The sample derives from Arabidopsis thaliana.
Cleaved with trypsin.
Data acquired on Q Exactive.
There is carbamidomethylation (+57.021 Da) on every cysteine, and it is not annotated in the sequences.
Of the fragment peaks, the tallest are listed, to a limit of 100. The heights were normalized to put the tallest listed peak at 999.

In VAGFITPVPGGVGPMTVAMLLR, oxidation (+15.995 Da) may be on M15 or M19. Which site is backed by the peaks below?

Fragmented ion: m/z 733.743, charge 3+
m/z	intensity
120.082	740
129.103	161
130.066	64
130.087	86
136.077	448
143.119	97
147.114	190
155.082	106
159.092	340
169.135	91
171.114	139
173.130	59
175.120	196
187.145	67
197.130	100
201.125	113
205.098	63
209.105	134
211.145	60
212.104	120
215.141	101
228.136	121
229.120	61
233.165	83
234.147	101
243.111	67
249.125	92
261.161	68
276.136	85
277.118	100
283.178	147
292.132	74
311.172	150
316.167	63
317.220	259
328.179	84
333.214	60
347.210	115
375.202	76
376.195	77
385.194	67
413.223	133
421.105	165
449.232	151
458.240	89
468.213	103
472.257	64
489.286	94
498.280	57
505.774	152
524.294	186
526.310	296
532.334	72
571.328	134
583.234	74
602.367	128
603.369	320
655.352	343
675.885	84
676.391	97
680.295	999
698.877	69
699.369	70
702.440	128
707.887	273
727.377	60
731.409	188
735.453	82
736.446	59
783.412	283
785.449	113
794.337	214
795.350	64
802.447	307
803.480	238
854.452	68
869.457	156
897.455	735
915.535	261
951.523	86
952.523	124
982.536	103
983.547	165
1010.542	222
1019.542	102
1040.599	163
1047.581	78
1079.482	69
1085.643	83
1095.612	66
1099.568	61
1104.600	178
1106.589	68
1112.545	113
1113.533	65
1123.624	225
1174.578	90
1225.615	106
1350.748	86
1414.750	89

M15, not M19, is consistent with y5 at 603.369, y6 at 702.440 and y7 at 803.480. The site is M15, and the peptide is written VAGFITPVPGGVGPM[Oxidation]TVAMLLR.

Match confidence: 99%
Peak identities:
175.120 y1 +R
532.334 y4 +MLL
603.369 y5 +A
702.440 y6 +V
803.480 y7 +T
1047.581 y9 +PM[Oxidation]
524.294 y9²⁺
1104.600 y10 +G
1414.750 y14
707.887 y14²⁺
171.114 b2 +VA
228.136 b3 +G
375.202 b4 +F
785.449 b8
1095.612 b12
1040.599 y10-CH4SO
675.885 y14-CH4SO²⁺
698.877 y14-H2O²⁺
699.369 y14-NH3²⁺
571.328 b6-H2O
143.119 a2
347.210 a4
212.104 internal PGG
276.136 internal AGF
311.172 internal VPGG
120.082 immonium F
676.391 y14-CH4SO²⁺+i